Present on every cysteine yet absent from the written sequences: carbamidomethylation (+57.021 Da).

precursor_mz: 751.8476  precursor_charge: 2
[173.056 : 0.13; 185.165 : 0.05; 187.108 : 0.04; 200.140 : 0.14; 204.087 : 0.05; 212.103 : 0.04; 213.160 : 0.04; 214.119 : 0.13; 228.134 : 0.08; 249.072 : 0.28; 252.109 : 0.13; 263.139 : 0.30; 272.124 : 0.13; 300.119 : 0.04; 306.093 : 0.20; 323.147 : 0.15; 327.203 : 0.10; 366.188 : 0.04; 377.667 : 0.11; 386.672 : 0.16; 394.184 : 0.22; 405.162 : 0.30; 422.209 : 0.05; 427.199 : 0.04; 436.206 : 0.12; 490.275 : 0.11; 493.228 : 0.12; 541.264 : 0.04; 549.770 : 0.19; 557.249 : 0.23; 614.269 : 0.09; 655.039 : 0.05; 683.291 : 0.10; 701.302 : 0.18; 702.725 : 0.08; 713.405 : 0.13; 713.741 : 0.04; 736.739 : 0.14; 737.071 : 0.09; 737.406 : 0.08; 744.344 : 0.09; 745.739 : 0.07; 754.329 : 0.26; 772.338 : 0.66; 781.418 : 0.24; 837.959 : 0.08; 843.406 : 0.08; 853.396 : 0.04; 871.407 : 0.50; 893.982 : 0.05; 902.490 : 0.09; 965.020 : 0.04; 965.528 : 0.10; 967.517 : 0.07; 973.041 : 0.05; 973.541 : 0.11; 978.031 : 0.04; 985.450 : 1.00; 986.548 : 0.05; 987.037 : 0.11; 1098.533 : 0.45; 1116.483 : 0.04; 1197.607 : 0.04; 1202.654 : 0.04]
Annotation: {"y_2 +DD": 249.072, "y_3 +G": 306.093, "y_4 +V": 405.162, "b_3 +GGH": 252.109, "b_4 +A": 323.147, "b_5 +A": 394.184, "b_6 +Y": 557.249, "b_7 +G": 614.269, "b_8 +S": 701.302, "b_9 +A": 772.338, "b_9(2+)": 386.672, "b_10 +V": 871.407, "b_10(2+)": 436.206, "b_11 +N": 985.450, "b_11(2+)": 493.228, "b_12 +I": 1098.533, "b_12(2+)": 549.770, "b_13 +V": 1197.607, "b_8-H2O": 683.291, "b_9-H2O": 754.329, "b_9-H2O(2+)": 377.667, "b_10-H2O": 853.396, "b_10-H2O(2+)": 427.199, "a_5": 366.188, "a_9": 744.344, "GD internal": 173.056, "IV-CO internal": 185.165, "NI-CO internal": 200.140, "IV internal": 213.160, "VN internal": 214.119, "NI internal": 228.134, "VGD internal": 272.124, "VNI internal": 327.203}
Best candidate: GGHAAYGSAVNIVGDD [very high]
Calculated monoisotopic mass: 1501.6797 Da | Mass error: +0.6 ppm | Bond coverage: 12 of 15 | Source protein: NPC intracellular cholesterol transporter 1 (Npc1, O35604) | Taxon: Mus musculus

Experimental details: The workflow contained no protease digestion step. MS used: Q Exactive.